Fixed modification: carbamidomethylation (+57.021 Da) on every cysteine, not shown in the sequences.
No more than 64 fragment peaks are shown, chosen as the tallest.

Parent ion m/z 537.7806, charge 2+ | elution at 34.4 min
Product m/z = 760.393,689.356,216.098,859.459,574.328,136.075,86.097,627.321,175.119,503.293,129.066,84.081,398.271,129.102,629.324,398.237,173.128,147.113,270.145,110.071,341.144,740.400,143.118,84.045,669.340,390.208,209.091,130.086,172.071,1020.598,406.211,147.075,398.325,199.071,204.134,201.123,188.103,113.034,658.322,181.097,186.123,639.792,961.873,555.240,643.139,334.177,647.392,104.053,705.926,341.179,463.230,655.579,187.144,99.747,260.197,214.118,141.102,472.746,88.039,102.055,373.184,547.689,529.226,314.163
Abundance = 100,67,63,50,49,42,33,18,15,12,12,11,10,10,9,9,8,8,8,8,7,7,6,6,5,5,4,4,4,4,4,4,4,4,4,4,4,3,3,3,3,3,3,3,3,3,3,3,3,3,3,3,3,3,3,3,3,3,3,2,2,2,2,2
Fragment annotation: 175.119 -> y1 +R, 390.208 -> y3 +QS, 503.293 -> y4 +L, 574.328 -> y5 +A, 689.356 -> y6 +D, 760.393 -> y7 +A, 859.459 -> y8 +V, 216.098 -> b2 +TN, 373.184 -> y3-NH3, 199.071 -> b2-NH3, 555.240 -> b6-NH3, 188.103 -> a2, 186.123 -> internal-NV-CO, 214.118 -> internal-NV, 84.045 -> imm. Q-NH3, 86.097 -> imm. L/I, 88.039 -> imm. D
Candidates, best first: {"TNVADALQSR": 0.99}
Modifications: none
Molecular formula: C43H75N15O17
Precursor error: +0.1 ppm
Share of listed intensity explained: 60%
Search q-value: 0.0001
From protein: cAMP-dependent protein kinase type II regulatory subunit (A0A3Q0KLT7)
Precursor neutral mass: 1073.547 Da
Residues the ladder does not order: T1-N2, Q8-S9

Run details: Derived from Schistosoma mansoni. Sample conditions: material: esophageal fragment of adult worm; time: adult, 45 days after mouse infection. The digestion used trypsin. MS/MS acquired on Q Exactive HF.